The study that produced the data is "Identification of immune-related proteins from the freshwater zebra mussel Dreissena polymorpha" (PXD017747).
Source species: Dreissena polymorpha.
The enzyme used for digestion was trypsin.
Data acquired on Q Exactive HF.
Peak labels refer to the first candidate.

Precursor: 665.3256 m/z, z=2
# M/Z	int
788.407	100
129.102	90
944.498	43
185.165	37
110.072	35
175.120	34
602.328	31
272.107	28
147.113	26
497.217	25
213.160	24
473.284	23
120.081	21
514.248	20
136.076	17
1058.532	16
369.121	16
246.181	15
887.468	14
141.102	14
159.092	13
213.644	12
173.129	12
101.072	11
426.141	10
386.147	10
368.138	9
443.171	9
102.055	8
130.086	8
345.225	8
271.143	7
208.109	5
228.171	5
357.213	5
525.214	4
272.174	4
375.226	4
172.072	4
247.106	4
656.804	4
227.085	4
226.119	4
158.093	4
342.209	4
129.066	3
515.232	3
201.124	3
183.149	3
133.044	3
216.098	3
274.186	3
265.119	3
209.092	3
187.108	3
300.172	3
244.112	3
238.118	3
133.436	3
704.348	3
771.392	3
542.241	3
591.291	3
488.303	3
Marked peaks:
y1 +R 175.120
y2 +V 274.186
y3 +A 345.225
y4 +Q 473.284
y5 +E 602.328
y6 +W 788.407
y7 +V 887.468
y8 +G 944.498
y9 +N 1058.532
b2 +C[+39.9949]K 272.107
b3 +N 386.147
b4 +G 443.171
b5 +V 542.241
y1-NH3 158.093
b3-H2O 368.138
b3-NH3 369.121
b4-NH3 426.141
b5-NH3 525.214
a2 244.112
a5 514.248
prec-NH3 2+ 656.804
internal NG 172.072
internal NGV 271.143
Q immonium 101.072
E immonium 102.055
W immonium 159.092
Proposed sequence: C[+39.9949]KNGVWEQAVR, 75%